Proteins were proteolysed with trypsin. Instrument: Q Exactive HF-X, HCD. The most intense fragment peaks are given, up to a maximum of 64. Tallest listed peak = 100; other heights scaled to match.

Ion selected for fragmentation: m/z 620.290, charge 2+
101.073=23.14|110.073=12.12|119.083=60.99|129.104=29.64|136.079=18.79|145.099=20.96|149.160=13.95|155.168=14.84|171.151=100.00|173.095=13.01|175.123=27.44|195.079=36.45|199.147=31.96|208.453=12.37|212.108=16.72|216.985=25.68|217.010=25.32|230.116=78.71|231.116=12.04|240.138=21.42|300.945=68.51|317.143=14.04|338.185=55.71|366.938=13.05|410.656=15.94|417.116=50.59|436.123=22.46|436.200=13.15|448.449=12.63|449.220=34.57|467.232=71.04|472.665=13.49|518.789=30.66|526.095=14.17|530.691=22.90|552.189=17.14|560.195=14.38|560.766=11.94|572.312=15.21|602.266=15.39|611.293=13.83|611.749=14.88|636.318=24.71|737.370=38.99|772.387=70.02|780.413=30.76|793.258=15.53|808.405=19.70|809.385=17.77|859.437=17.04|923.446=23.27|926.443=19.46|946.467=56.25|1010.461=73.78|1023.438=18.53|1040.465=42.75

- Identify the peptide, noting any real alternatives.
  1. TQSDATSLNM(+15.99)R, fairly high, 90%

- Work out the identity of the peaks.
  230.116 is b2, 1010.461 is y9, 946.467 is y9-CH4SO, 737.370 is y6, 175.123 is y1, 636.318 is y5, 923.446 is y8, 101.073 is Imm-Q, 808.405 is y7, 859.437 is y8-CH4SO, 212.108 is b2-H2O, 317.143 is b3, 611.293 is precursor-H2O++, 436.200 is y3, 560.766 is y10-H2O++

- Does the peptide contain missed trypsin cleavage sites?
  There are none.

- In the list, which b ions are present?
  b2 and b3.

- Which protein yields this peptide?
  Transcriptional regulator (C122C_1557, A0ABP2BA74, Leuconostoc gasicomitatum), residues 37 to 47; it is shared, with other genes numbering 1.

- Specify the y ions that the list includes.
  y1, y3, y5, y6, y7, y8 and y9.